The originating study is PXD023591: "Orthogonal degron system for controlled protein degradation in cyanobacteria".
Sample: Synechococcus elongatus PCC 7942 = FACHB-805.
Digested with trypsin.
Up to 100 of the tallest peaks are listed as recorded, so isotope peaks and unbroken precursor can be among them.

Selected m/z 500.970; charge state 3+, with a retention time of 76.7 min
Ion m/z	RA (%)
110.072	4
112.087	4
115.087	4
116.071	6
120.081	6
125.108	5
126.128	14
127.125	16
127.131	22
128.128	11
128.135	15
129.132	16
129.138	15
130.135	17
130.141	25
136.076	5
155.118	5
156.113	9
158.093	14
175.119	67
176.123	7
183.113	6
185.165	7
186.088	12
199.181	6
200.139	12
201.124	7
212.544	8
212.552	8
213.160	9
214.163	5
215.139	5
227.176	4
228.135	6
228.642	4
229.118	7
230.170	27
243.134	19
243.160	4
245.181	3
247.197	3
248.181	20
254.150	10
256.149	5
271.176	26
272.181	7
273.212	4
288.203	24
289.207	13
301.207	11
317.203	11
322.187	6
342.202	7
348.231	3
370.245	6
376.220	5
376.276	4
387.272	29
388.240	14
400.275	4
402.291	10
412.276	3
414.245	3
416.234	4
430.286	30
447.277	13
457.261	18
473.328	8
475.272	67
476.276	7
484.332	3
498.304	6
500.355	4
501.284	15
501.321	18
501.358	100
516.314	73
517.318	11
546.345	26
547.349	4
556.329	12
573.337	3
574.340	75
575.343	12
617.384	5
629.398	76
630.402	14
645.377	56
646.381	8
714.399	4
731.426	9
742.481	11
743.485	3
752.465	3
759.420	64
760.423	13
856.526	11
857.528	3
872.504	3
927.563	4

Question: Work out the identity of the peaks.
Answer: 175.12 = y1+ +R, 288.20 = y2+ +L, 387.27 = y3+ +V, 516.31 = y4+ +E, 629.40 = y5+ +I, 742.48 = y6+ +I, 856.53 = y7+ +N, 927.56 = y8+ +A, 301.21 = b1+ +[TMT6plex]-A, 388.24 = b2+ +S, 475.27 = b3+ +S, 574.34 = b4+ +V, 645.38 = b5+ +A, 759.42 = b6+ +N, 872.50 = b7+ +I, 158.09 = y1-NH3+, 271.18 = y2-NH3+, 370.25 = y3-NH3+, 498.30 = y4-H2O+, 457.26 = b3-H2O+, 556.33 = b4-H2O+, 273.21 = a1+, 447.28 = a3+, 546.35 = a4+, 617.38 = a5+, 731.43 = a6+, 185.17 = VL-CO internal, 186.09 = AN internal, 199.18 = II-CO internal, 200.14 = NI-CO internal, 201.12 = EV-CO internal, 213.16 = VL internal, 215.14 = IE-CO internal, 227.18 = II internal, 228.14 = NI internal, 229.12 = EV internal, 243.13 = IE internal, 342.20 = IEV internal, 112.09 = R-NH3 immonium, 230.17 = whole tag, 126.13 = tag reporter, 127.13 = tag reporter, 127.13 = tag reporter, 128.13 = tag reporter, 128.14 = tag reporter, 129.13 = tag reporter, 129.14 = tag reporter, 130.14 = tag reporter, 130.14 = tag reporter, 176.12 = y1+ isotope, 272.18 = y2-NH3+ isotope, 476.28 = b3+ isotope, 517.32 = y4+ isotope, 547.35 = a4+ isotope, 575.34 = b4+ isotope, 630.40 = y5+ isotope, 646.38 = b5+ isotope, 743.49 = y6+ isotope, 760.42 = b6+ isotope, 857.53 = y7+ isotope

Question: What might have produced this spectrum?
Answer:
- [TMT6plex]-ASSVANIIEVLR (confident, 99%)

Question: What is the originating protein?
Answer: ATP synthase subunit alpha (atpA, Q31RF1), residues 203 to 214 (not unique: other genes encoding it, 1).